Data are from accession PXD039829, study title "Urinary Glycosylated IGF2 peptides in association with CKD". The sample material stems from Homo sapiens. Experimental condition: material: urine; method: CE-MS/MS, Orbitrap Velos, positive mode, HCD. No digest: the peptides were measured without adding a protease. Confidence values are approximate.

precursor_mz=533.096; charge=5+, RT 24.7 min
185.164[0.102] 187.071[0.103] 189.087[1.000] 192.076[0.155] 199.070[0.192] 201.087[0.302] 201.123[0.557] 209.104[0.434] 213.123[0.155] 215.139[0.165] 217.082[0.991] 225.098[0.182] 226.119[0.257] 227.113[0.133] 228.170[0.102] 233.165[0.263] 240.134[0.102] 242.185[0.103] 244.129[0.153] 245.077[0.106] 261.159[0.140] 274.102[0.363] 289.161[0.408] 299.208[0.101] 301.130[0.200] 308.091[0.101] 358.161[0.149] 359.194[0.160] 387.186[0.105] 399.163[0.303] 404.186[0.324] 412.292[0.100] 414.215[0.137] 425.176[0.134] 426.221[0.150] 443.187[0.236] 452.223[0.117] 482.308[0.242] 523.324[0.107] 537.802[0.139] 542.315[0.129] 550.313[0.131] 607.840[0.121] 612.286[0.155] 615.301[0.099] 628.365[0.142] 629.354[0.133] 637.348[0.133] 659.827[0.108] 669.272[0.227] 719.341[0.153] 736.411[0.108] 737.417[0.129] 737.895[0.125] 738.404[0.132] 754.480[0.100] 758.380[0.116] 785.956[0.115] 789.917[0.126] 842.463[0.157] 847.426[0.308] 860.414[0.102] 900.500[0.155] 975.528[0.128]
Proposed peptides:
#1 LSEGLKLVDKFLEDVKKLYHSEA 0.90
Chemical formula: C122H197N29O37
Bonds covered: 10 of 22
Source protein: Alpha-1-antitrypsin (SERPINA1, P01009)
Protein positions: 144-166
Stretches of unproven order: L1-S2, E3-G4, L5-K6, L7-K10, F11-L12, E13-D14, L18-Y19, H20-A23
Peak identities: y2-H2O 201.087, b2 201.123, internal SEG 274.102, internal GLK 299.208, internal LED 358.161, a4 359.194, b4 387.186, internal GLKL 412.292, internal LYH 414.215, y4-H2O 425.176, y4 443.187, y9 2+ 537.802, b10 2+ 542.315, b6 628.365, y11 2+ 659.827, y6 719.341, y13 2+ 789.917, y7 847.426, y8 975.528